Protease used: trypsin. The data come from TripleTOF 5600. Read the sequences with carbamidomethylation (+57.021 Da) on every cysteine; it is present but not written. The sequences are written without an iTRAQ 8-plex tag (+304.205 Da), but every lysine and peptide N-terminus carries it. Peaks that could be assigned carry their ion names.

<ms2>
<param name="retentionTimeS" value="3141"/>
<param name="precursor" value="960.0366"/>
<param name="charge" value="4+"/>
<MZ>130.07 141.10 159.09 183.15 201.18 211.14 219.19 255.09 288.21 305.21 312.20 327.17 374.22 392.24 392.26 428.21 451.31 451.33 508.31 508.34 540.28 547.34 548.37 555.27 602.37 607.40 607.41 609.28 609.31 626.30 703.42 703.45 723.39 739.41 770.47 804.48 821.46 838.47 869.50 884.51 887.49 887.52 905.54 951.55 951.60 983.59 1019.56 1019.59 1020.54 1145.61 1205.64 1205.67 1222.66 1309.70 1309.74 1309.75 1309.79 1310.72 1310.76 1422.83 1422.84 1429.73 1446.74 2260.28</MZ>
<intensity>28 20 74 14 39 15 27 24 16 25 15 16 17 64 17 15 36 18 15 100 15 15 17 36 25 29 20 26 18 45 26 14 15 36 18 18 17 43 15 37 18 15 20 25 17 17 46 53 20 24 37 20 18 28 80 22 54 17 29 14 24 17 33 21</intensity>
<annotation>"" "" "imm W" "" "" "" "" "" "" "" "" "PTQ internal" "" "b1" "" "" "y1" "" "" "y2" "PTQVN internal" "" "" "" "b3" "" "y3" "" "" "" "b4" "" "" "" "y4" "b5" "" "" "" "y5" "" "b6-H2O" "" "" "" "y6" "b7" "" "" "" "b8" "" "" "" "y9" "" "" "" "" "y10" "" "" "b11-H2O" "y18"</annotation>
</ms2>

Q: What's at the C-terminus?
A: Lysine, K.

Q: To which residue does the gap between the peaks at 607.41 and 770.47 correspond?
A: Gap: 163.06 | Match: tyrosine (Y) | Residue mass: 163.06

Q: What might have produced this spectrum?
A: {"SPITTTNWSATLPLTNEAIVIPTQVNYVGK": "secure"}